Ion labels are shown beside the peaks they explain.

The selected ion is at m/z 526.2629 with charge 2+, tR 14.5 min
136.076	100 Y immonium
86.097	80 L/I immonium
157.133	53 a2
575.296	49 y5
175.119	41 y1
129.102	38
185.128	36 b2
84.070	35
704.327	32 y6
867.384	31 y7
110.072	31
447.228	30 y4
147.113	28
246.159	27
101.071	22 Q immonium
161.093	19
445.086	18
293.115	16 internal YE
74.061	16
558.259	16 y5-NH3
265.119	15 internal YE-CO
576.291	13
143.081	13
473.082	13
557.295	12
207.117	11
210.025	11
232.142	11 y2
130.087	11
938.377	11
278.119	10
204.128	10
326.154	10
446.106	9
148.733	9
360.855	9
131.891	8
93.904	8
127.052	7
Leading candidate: LAYEQSQGR
Reliability: high
Runners-up: nothing close
Precursor error: +1.7 ppm | Matched intensity: 58% | Backbone bonds with an ion: 6 of 8 | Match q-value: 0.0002 | Protein: Membrane protein, putative (SPD_1769, A0A0H2ZPQ3) | Protein positions: 195-203 | Observed mass: 1050.511 Da

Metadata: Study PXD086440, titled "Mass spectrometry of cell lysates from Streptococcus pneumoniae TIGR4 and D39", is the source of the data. The study's record names Streptococcus pneumoniae TIGR4 and Streptococcus pneumoniae D39. Cell lysates of Streptococcus pneumoniae strains TIGR4, a TIGR4 prp deletion mutant and D39 were fractionated by size-exclusion chromatography to identify an unknown protease. Protein bands from SDS-PAGE of the collected fractions were excised and identified by LC-MS/MS. The enzyme used for digestion was trypsin. MS instrument: Q Exactive HF.